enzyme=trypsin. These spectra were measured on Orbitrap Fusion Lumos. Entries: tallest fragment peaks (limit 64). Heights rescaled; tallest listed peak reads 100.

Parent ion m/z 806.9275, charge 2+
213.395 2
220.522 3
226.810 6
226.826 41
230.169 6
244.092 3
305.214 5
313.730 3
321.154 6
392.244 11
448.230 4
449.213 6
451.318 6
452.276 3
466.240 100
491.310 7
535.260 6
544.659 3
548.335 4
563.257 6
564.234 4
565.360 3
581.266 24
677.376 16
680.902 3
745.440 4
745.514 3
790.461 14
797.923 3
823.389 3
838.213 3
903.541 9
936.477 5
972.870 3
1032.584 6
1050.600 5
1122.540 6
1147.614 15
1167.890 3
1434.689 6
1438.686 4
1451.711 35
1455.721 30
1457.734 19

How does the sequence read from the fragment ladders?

Precursor (2+) at m/z 806.9275: neutral mass 1611.840 Da.

Stepping through the y ions from the C-terminus, beginning from water plus a proton (19.018):
y(n) 466.240: +447.222 = an open gap
y(n) 581.266: +115.026 = possibly D
y(n) 823.389: +242.123 = a gap that fits E + L/I (order open)
y(n) 936.477: +113.088 = L/I
y(n) 1122.540: +186.063 = a gap that fits W, or A + D, or E + G (order open)
Taking the last y ion from MH+ leaves 490.31 = a gap that fits S + V, after taking off the terminal +304.21 (order open)

b ions in order from the N-terminus, measured from a proton (1.007):
b1 392.244: +391.237 = S with the terminal +304.21
b2 491.310: +99.066 = V
b3 548.335: +57.025 = G
b4 677.376: +129.041 = E
b5 790.461: +113.085 = L/I
b6 903.541: +113.080 = L/I
b7 1032.584: +129.043 = E
b8 1147.614: +115.030 = possibly D
From the last b ion up to MH+ less water: 447.22 = an open gap

Together the steps give [+304.2071]-SVGELLE{115.030}{447.222}, with each open stretch written as its mass. L stands for leucine or isoleucine, which have the same mass.

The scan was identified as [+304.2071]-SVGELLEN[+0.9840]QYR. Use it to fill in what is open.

N[+0.9840] weighs 115.027, for the gap of 115.030.
QYR weighs 447.223, for the gap of 447.222.
Its calculated mass is 1611.843 Da, and the precursor gives 1611.840.

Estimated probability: 99%
Annotated peaks:
- 466.240: y3
- 581.266: y4
- 823.389: y6
- 936.477: y7
- 1122.540: y9
- 392.244: b1
- 491.310: b2
- 548.335: b3
- 677.376: b4
- 790.461: b5
- 903.541: b6
- 1032.584: b7
- 1147.614: b8
- 321.154: y2-NH3
- 448.230: y3-H2O
- 449.213: y3-NH3
- 563.257: y4-H2O
- 564.234: y4-NH3
- 797.923: precursor-H2O^2+
- 244.092: internal N[+0.9840]Q
- 305.214: intact tag